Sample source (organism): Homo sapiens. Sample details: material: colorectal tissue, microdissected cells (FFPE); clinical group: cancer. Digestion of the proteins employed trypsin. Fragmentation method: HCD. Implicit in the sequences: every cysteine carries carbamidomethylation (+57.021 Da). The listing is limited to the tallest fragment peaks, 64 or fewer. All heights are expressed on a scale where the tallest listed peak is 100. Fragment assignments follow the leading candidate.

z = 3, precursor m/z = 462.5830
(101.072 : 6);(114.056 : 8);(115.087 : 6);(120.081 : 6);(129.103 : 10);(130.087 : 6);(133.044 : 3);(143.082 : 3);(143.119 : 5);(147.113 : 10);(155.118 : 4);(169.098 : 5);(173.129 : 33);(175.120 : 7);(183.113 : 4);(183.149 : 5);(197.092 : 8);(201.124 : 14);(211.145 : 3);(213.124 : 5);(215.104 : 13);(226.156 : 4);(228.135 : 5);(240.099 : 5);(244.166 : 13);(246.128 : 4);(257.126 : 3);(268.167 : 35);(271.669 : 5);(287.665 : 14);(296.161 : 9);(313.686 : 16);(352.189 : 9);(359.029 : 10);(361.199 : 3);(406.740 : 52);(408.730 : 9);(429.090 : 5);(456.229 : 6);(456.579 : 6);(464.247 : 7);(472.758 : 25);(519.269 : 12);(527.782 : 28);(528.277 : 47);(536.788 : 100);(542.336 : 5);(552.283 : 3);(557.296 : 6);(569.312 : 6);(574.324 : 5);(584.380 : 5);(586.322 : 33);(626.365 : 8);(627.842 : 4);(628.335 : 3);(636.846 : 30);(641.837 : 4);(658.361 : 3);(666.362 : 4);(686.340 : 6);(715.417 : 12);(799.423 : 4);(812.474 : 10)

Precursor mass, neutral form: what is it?
1384.727 Da, obtained as 3 × (m/z − 1.00728).

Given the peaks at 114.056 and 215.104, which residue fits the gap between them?
The gap comes to 101.048. The residue that fits is threonine (T), residue mass 101.048.

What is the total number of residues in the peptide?
It has 11 residues.

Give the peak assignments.
536.788 = y8^2, 528.277 = y8-NH3^2, 173.129 = internal-TV-CO, 586.322 = y9^2, 636.846 = y10^2, 527.782 = y8-H2O^2, 472.758 = y7^2, 287.665 = y4^2, 201.124 = internal-TV, 215.104 = b2, 408.730 = y6^2, 352.189 = y5^2, 296.161 = b3-H2O, 197.092 = b2-H2O, 114.056 = b1, 464.247 = y7-NH3^2, 175.120 = y1, 557.296 = y4-NH3, 101.072 = imm. Q, 456.579 = parent-H2O^3, 686.340 = y5-NH3, 574.324 = y4, 228.135 = internal-VQ, 799.423 = y6-NH3, 627.842 = y10-H2O^2, 183.113 = internal-TV-H2O, 552.283 = b5-H2O, 361.199 = y2, 628.335 = y10-NH3^2, 257.126 = internal-QQ

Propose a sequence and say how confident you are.
(+42.01)-ATVQQLEGRWR
Estimated probability: 99%
Other contenders: nothing close

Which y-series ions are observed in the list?
y1, y2, y4, y5, y6, y7, y8, y9 and y10.

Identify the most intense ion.
Peak at m/z 536.788, assigned y8^2: the last 8 residues (QQLEGRWR), charge 2+.

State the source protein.
Fatty acid-binding protein 5 (FABP5, Q01469), residues 2 to 12.